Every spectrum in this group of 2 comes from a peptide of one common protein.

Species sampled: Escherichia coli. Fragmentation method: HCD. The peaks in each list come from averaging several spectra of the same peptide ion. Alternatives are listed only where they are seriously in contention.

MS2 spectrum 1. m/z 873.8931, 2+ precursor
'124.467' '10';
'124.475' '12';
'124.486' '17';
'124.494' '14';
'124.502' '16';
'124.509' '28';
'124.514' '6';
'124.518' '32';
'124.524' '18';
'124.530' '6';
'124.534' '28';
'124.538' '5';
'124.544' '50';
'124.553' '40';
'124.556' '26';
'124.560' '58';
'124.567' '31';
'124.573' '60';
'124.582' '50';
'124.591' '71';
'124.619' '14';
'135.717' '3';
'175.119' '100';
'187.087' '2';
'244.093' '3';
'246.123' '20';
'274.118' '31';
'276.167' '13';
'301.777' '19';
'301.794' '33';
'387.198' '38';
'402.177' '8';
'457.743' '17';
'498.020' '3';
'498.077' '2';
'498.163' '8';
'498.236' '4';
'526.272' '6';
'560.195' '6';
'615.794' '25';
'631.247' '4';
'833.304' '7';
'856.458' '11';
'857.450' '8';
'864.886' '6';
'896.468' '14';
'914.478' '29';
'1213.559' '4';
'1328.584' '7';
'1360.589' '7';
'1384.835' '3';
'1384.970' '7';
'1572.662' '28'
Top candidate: SWQDNSDGSGAVRPDR
Estimated confidence: 99%
What each peak is: 175.119 [y1], 246.123 [a2], 274.118 [b2], 387.198 [y3], 402.177 [b3], 457.743 [y9²⁺], 526.272 [y4-NH3], 615.794 [y12²⁺], 631.247 [b5], 833.304 [b7], 857.450 [y8], 864.886 [parent-H2O²⁺], 896.468 [y9-H2O], 914.478 [y9], 1213.559 [y12-NH3], 1328.584 [y13-NH3], 1360.589 [b13], 1572.662 [b15]

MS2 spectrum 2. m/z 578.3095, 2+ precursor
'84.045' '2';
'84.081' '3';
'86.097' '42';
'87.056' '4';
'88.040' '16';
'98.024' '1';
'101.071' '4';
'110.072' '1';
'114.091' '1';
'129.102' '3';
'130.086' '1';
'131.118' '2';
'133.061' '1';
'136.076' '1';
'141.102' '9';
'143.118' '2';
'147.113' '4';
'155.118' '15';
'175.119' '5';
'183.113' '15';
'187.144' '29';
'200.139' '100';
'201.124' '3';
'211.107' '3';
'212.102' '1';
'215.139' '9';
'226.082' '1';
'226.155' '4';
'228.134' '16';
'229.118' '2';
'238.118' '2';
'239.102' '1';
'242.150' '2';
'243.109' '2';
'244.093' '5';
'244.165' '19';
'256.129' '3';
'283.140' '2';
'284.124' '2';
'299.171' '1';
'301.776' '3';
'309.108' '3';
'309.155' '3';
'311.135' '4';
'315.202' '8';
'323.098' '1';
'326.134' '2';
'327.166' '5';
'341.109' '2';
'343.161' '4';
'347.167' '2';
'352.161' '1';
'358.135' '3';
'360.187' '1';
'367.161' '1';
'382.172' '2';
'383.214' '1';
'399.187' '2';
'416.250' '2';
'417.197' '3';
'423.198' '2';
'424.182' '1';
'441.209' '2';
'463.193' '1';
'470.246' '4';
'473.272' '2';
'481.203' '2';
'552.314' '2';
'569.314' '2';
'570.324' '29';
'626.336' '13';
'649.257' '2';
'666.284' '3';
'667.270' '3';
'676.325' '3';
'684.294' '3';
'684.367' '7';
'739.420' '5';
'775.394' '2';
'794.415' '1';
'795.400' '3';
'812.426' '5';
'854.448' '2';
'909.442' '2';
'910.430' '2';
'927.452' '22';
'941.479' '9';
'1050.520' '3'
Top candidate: TLSDIGVSAHR
Estimated confidence: 99%
What each peak is: 86.097 [immonium L/I], 88.040 [immonium D], 110.072 [immonium H], 175.119 [y1], 187.144 [a2], 215.139 [b2], 383.214 [y3], 399.187 [b4-H2O], 417.197 [b4], 470.246 [y4], 569.314 [y5], 626.336 [y6], 739.420 [y7], 854.448 [y8], 941.479 [y9]

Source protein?
Alpha-2-macroglobulin (yfhM, P76578).